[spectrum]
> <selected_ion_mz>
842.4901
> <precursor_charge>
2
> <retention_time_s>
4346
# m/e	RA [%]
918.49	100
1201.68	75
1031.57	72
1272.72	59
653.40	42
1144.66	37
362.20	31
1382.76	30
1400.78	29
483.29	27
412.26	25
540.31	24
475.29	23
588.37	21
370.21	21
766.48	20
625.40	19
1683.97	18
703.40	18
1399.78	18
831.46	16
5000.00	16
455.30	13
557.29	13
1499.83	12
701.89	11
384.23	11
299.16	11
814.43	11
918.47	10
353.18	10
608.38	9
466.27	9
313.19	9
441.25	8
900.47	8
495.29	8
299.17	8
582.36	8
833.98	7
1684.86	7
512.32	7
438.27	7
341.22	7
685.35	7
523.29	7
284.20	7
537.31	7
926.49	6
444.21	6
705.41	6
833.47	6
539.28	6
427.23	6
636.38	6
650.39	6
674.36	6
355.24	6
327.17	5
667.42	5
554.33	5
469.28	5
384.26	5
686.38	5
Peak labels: y3 at 362.20, y4 at 475.29, y5 at 588.37, y6 at 703.40, y7 at 831.46, y8 at 918.49, y9 at 1031.57, y10 at 1144.66, y11 at 1201.68, y12 at 1272.72, y13 at 1400.78, y14 at 1499.83, b3 at 284.20, b4 at 412.26, b5 at 483.29, b6 at 540.31, b7 at 653.40, b8 at 766.48, y6-NH3 at 686.38, y7-NH3 at 814.43, y8-H2O at 900.47, y13-H2O at 1382.76, b5-NH3 at 466.27, b6-NH3 at 523.29, b7-NH3 at 636.38, a6 at 512.32, a7 at 625.40, parent-H2O 2+ at 833.47, parent-NH3 2+ at 833.98, parent at 1683.97, AVQ internal at 299.17, LLN internal at 341.22, AGLI internal at 355.24, AVQA internal at 370.21, ISQD internal at 444.21
Proposed peptide: LAVQAGLISQDLLNTK - confident, 99%
PTMs: none | Chemical formula: C74H130N20O24 | Calculated mass: 1682.9567 Da | Precursor error: +5.3 ppm | Bonds covered: 12 of 15 | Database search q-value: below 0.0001 | Order taken from the database: L1-A2, N14-K16

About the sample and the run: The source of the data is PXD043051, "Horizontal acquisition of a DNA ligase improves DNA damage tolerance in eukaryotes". Source species: Adineta vaga. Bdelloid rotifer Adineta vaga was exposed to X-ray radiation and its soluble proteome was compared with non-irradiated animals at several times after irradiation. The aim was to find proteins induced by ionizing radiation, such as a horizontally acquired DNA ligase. Experimental condition: material: whole animal soluble protein extract. The proteins were cleaved with trypsin. The data come from timsTOF Pro.